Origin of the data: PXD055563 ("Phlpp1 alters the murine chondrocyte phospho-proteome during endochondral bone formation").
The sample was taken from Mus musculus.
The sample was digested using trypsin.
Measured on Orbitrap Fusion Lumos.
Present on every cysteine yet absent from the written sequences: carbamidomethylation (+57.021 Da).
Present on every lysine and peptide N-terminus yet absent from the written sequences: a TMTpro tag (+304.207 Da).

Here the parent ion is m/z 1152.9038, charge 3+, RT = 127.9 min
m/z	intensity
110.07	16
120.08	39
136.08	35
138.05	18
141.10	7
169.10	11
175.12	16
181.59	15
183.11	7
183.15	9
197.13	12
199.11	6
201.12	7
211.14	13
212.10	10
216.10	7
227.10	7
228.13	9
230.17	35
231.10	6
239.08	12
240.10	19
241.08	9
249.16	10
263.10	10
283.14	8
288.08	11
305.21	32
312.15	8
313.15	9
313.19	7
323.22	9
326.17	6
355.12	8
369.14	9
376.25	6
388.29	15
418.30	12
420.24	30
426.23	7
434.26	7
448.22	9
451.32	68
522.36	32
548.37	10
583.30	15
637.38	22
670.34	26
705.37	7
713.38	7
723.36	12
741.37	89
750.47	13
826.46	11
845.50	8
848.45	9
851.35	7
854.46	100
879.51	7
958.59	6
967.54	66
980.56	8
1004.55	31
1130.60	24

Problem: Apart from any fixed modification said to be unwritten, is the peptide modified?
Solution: No, none to report.

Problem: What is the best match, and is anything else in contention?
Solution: DYSAILYLNGDFDGGNFYFTELDAK
Confidence in the match: 99%
Other candidates: none found

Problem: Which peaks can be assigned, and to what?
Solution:
mz,ion
120.08,imm(F)
136.08,imm(Y)
228.13,LN internal
231.10,TE internal
263.10,DF internal
305.21,tag ion
420.24,b1
448.22,YLNG internal
451.32,y1
522.36,y2
583.30,b2
637.38,y3
670.34,b3
713.38,a4
723.36,b4-H2O
741.37,b4
750.47,y4
826.46,a5
854.46,b5
879.51,y5
967.54,b6
980.56,y6
1130.60,b7

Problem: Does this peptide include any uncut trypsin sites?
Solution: Missed cleavages: none.

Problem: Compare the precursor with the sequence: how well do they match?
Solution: Theoretical m/z = 1152.9092, thus error = -4.7 ppm.

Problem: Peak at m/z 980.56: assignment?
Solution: The signal at m/z 980.56 corresponds to y6, namely the last 6 residues (TELDAK), charge 1+.